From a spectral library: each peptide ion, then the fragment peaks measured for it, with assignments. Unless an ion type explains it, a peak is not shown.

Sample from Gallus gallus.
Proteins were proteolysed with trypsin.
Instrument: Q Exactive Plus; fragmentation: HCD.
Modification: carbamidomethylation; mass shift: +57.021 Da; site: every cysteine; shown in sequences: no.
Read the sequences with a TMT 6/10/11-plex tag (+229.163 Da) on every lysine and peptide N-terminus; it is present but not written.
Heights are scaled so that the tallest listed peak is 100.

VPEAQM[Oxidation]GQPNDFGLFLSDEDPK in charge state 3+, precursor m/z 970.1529
120.080	7 "Imm-F"
205.065	2 "internal M[Oxidation]G"
212.102	4 "internal PN"
230.169	12 "intact tag"
233.165	3 "internal LF-CO"
261.160	3 "internal LF"
298.138	1 "internal PEA"
301.243	4 "a1"
318.179	4 "internal FGL"
320.123	3 "internal DFG"
327.129	20 "internal PND"
329.237	17 "b1"
333.120	3 "internal QM[Oxidation]G"
376.274	7 "y1"
426.196	1 "internal PEAQ"
473.327	100 "y2"
474.198	4 "internal PNDF"
531.219	6 "internal PNDFG"
555.330	8 "b3"
588.353	4 "y3"
626.373	6 "b4"
644.300	2 "internal PNDFGL"
717.399	5 "y4"
754.426	12 "b5"
832.423	5 "y5"
894.484	2 "b7-CH4SO"
901.462	7 "b6"
919.450	15 "y6"
958.474	4 "b7"
1022.545	10 "b8-CH4SO"
1032.544	7 "y7"
1086.541	38 "b8"
1179.611	7 "y8"
1348.662	1 "b11-CH4SO"
1349.689	3 "y10"
Assignment confidence: 99%